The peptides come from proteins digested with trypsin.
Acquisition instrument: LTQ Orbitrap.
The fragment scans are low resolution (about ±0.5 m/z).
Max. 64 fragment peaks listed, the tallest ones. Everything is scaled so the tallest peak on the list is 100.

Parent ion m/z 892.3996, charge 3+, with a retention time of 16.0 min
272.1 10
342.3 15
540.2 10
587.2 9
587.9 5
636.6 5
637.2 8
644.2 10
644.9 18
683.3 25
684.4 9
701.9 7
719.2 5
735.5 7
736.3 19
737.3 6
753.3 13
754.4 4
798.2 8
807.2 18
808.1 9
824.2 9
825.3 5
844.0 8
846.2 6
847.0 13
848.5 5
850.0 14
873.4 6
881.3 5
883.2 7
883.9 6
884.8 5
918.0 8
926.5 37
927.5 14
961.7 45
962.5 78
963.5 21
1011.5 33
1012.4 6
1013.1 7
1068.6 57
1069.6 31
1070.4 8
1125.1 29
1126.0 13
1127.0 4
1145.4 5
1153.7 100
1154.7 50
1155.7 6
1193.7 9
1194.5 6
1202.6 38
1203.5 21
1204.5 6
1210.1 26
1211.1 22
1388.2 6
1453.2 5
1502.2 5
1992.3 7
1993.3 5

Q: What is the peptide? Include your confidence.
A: AGQLGLNVAC(cam)C(cam)EDNPYDDPKGEPR
Probability correct: 0.99
Not ruled out: none in contention

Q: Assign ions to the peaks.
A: 272.1 = y2+, 342.3 = y6++, 540.2 = b6+, 587.2 = y10++, 644.2 = y11++, 683.3 = y6+, 684.4 = y6+ isotope, 701.9 = y12++, 735.5 = b8-H2O+, 736.3 = b8-NH3+, 737.3 = b8-NH3+ isotope, 753.3 = b8+, 754.4 = b8+ isotope, 798.2 = y7+, 807.2 = y21+++, 824.2 = b9+, 825.3 = b9+ isotope, 844.0 = y22-H2O+++ or y22-NH3+++, 846.2 = y14++, 850.0 = y22+++, 926.5 = y15++, 961.7 = y16++, 1011.5 = y17++, 1068.6 = y18++, 1125.1 = y19++, 1153.7 = y20++, 1193.7 = b22-H2O++, 1202.6 = b22++, 1210.1 = y21++